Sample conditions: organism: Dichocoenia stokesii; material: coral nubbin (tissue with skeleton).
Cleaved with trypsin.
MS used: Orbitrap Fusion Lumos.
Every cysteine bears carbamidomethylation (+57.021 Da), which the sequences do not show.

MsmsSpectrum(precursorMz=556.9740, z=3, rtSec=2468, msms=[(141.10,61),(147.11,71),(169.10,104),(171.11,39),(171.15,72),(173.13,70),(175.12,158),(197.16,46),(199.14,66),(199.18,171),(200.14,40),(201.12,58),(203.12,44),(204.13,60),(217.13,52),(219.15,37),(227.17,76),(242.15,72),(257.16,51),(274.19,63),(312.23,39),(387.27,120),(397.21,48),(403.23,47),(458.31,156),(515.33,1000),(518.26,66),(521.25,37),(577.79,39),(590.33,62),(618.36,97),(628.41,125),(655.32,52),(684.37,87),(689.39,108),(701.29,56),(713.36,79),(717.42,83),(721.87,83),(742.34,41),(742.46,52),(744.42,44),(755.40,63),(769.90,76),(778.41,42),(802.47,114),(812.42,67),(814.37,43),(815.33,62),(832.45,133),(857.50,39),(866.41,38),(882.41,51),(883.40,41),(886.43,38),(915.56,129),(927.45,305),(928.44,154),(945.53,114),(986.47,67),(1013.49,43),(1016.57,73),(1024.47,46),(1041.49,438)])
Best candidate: ILDRGEAGDNLGALVR
Conf.: 99%
Elemental formula: C70H121N23O24
Precursor error: +2.8 ppm
Cleavages seen: 12 of 15
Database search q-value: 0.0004
Measured neutral mass: 1667.900 Da
Stretches of unproven order: D3-E6
Peaks accounted for: {"int. LG": 171.11, "y(1)": 175.12, "a(2)": 199.18, "b(2)": 227.17, "int. LGA": 242.15, "y(2)-NH3": 257.16, "y(2)": 274.19, "y(3)": 387.27, "y(4)": 458.31, "y(5)": 515.33, "b(10) 2+": 521.25, "b(11) 2+": 577.79, "y(6)": 628.41, "b(6)": 684.37, "y(14)-NH3 2+": 713.36, "y(14) 2+": 721.87, "y(7)": 742.46, "b(7)": 755.40, "y(15)-NH3 2+": 769.90, "y(15) 2+": 778.41, "b(8)": 812.42, "b(9)": 927.45, "a(10)": 1013.49, "b(10)-NH3": 1024.47, "b(10)": 1041.49}